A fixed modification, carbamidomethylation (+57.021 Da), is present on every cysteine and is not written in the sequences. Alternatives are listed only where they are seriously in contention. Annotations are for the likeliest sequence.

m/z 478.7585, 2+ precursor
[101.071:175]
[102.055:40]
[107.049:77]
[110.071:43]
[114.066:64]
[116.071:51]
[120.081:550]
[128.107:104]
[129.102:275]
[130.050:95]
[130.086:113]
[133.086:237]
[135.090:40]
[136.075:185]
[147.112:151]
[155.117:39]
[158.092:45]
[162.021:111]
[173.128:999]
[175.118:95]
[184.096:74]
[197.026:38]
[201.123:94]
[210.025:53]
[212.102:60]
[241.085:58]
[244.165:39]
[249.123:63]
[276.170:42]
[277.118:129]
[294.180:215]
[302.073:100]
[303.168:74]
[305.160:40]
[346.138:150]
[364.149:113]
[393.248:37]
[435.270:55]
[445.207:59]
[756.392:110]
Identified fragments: 147.112 (y1), 294.180 (y2), 393.248 (y3), 756.392 (y6), 201.123 (b2), 129.102 (y1-H2O), 130.086 (y1-NH3), 276.170 (y2-H2O), 173.128 (a2), 249.123 (int FE-CO), 277.118 (int FE), 346.138 (int FES-H2O), 364.149 (int FES), 102.055 (E immonium), 120.081 (F immonium)
Candidates:
#1 TVFESVFK, very high, 99%
Formula: C46H69N9O13
Theoretical neutral mass: 955.5015 Da
Explained intensity: 61%
Backbone bonds with an ion: 4 of 7
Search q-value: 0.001
From protein: CD48 antigen (Cd48, P10252)
Species: Rattus norvegicus
Measured neutral mass: 955.502 Da
Residues the ladder does not order: T1-V2, F3-S5

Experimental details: This sample is of Rattus norvegicus origin. Recorded for this sample: method: nanoLC-MS/MS, data-dependent acquisition, label-free. The proteins had been digested by trypsin.